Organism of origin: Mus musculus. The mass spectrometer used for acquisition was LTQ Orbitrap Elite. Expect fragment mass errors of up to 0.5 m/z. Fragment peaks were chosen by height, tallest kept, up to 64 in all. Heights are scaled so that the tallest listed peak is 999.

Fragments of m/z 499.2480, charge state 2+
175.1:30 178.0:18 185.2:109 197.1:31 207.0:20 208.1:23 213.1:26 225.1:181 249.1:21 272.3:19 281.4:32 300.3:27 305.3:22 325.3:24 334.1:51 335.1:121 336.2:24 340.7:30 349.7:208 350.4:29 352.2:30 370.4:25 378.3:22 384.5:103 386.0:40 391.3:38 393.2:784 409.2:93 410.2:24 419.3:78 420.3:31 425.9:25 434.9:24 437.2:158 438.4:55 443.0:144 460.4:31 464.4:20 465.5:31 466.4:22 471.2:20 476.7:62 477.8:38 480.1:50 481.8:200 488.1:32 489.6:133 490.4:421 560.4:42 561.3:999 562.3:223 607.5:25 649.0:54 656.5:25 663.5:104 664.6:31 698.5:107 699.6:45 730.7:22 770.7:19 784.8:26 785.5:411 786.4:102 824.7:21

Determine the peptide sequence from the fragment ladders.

With a charge of 2+, the precursor at m/z 499.2480 amounts to 996.481 Da as a neutral molecule.

y series, C-terminal residue first, counted from water plus a proton (19.018):
y1 175.1: +156.1 = R
y2 335.1: +160.0 = C(+57.02)
y3 464.4: +129.3 = E
y4 561.3: +96.9 = P
y5 698.5: +137.2 = H
y6 785.5: +87.0 = S
From the last y ion up to MH+: 212.0 = a mass that would fit D + P, or L/I + V

Here is the b series, read from the N-terminus and starting from a proton (1.007):
b2 213.1: +212.1 = a mass that would fit D + P, or L/I + V
b3 300.3: +87.2 = S
b4 437.2: +136.9 = H
b6 663.5: +226.3 = a mass that would fit E + P, or L/I + L/I
Final b -> MH+ less water: 316.0 = a mass that would fit C(+57.02) + R

Combined: [gap 212.1]SHPEC[+57.0215]R. These steps give only the mass of each gap.

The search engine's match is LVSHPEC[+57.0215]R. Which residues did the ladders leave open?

- LV: calculated 212.152, observed 212.1
Calculated mass 996.481 Da; observed 996.481 Da.

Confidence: very strong
Fragment ions: y1 at 175.1, y2 at 335.1, y3 at 464.4, y4 at 561.3, y5 at 698.5, y5^2 at 349.7, y6 at 785.5, y6^2 at 393.2, y7^2 at 443.0, b2 at 213.1, b3 at 300.3, b4 at 437.2, b6 at 663.5, y6-H2O^2 at 384.5, b4-H2O at 419.3, a2 at 185.2, a3 at 272.3, prec-H2O^2 at 490.4, b4 isotope at 438.4, y4 isotope at 562.3, b6 isotope at 664.6, y5 isotope at 699.6, y6 isotope at 786.4